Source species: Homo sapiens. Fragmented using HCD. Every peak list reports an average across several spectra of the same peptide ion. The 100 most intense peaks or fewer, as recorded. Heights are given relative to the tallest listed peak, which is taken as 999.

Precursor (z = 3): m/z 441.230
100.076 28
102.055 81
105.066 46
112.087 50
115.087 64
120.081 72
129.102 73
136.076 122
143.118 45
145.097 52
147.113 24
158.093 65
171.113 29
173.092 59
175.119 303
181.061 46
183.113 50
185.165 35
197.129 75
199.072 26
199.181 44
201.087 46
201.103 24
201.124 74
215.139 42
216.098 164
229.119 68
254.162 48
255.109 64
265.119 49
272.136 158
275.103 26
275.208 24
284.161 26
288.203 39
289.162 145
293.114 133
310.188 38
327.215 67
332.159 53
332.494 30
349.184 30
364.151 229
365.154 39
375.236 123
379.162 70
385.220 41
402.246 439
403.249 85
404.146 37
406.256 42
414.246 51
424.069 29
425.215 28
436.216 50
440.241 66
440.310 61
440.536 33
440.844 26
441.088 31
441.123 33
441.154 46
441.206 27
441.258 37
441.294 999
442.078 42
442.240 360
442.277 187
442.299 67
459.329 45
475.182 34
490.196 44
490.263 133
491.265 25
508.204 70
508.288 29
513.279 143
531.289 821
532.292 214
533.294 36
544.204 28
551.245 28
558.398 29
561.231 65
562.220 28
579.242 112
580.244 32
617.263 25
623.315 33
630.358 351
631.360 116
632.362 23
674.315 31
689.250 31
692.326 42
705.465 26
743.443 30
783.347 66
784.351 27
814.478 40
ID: SQYEALVEINR - 0.99
Modified residues: none
Molecular formula: C57H92N16O20
Backbone bonds with an ion: 9 of 10
Protein's organism: Homo sapiens
Fragment ions: 102.055 imm(E); 112.087 imm(R-17); 136.076 imm(Y); 158.093 y1-17; 173.092 internal EA-28; 175.119 y1; 199.072 b2-17; 201.087 internal EA; 201.124 internal VE-28; 216.098 b2; 229.119 internal VE; 265.119 internal YE-28; 272.136 y2-17; 275.103 internal YE-18; 289.162 y2; 293.114 internal YE; 364.151 internal YEA; 365.154 internal YEA+i; 379.162 b3; 385.220 y3-17; 402.246 y3; 403.249 y3+i; 490.196 b4-18; 508.204 b4; 513.279 y4-18; 531.289 y4; 532.292 y4+i; 533.294 y4+2i; 551.245 a5; 561.231 b5-18; 562.220 b5-17; 579.242 b5; 580.244 b5+i; 630.358 y5; 631.360 y5+i; 632.362 y5+2i; 674.315 b6-18; 692.326 b6; 743.443 y6; 814.478 y7